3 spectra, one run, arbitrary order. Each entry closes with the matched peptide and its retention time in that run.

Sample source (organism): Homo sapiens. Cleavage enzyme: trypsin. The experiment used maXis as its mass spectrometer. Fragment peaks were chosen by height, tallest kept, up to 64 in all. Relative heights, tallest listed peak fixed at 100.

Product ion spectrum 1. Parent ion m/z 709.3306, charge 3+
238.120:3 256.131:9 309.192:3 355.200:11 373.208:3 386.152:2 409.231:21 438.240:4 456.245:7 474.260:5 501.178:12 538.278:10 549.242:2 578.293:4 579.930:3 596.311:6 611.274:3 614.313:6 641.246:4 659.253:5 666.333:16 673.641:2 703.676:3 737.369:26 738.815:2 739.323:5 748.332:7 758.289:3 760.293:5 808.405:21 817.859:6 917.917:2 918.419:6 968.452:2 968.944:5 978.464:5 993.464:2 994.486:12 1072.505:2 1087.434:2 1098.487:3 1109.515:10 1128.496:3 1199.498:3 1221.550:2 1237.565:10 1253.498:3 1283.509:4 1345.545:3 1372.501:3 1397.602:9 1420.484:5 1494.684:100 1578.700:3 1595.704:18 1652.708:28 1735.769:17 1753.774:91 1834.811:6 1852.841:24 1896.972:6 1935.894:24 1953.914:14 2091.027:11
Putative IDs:
#1 ATTVTGTPC(+57.02)QDWAAQEPHR: confident
Fragment assignments:
256.131	b3-H2O
355.200	b4-H2O
373.208	b4
386.152	int PC(+57.02)Q
409.231	y3
456.245	b5-H2O
474.260	b5
501.178	int PC(+57.02)QD
538.278	y4
614.313	b7-H2O
666.333	y5
737.369	y6
739.323	y12-NH3^2
758.289	int PC(+57.02)QDWA
808.405	y7
817.859	y14-H2O^2
917.917	y16-H2O^2
918.419	y16-NH3^2
968.452	y17-H2O^2
968.944	y17-NH3^2
994.486	y8
1109.515	y9
1237.565	y10
1397.602	y11
1595.704	y13
1735.769	y15-H2O
1753.774	y15
1852.841	y16
1935.894	y17-H2O
RT (min): 17.6

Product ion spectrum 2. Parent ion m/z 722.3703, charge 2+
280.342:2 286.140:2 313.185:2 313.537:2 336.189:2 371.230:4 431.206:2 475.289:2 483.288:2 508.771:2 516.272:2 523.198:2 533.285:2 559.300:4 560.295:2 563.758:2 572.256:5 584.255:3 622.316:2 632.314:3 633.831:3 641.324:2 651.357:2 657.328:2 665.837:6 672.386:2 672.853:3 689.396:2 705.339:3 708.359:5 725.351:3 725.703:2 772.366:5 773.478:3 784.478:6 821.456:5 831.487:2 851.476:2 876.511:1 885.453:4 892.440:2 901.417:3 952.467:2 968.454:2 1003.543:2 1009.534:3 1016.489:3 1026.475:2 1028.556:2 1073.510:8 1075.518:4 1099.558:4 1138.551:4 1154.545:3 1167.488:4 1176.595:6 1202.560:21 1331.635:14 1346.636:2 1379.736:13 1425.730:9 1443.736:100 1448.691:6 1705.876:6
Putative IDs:
#1 LKEGMLSIM(+15.99)SYR: confident
Fragment assignments:
371.230	b3
559.300	b5
572.256	y4
633.831	y11-CH4SO^2
657.328	y11-NH3^2
665.837	y11^2
672.386	b6
772.366	y6
821.456	y7-CH4SO
885.453	y7
1016.489	y8
1073.510	y9
1202.560	y10
1443.736	p
RT (min): 21.2

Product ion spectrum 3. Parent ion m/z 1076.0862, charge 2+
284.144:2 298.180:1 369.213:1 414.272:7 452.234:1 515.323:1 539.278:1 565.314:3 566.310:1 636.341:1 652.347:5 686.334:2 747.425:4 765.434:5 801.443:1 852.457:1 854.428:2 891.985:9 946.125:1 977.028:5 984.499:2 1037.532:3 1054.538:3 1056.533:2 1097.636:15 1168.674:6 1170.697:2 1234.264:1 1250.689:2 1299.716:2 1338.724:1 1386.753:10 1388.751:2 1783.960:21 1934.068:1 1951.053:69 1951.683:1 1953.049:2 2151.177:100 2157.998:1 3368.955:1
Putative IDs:
#1 SLPAPWLSMAPVSWITPGLK: confident
Fragment assignments:
298.180	b3
369.213	b4
414.272	y4
515.323	y5
565.314	int PAPWL
652.347	b6
686.334	int PWLSMA
747.425	b7-H2O
765.434	b7
852.457	b8
891.985	y16^2
1054.538	b10
1097.636	y10
1168.674	y11
1299.716	y12
1386.753	y13
1951.053	y18
2151.177	p
RT (min): 46.9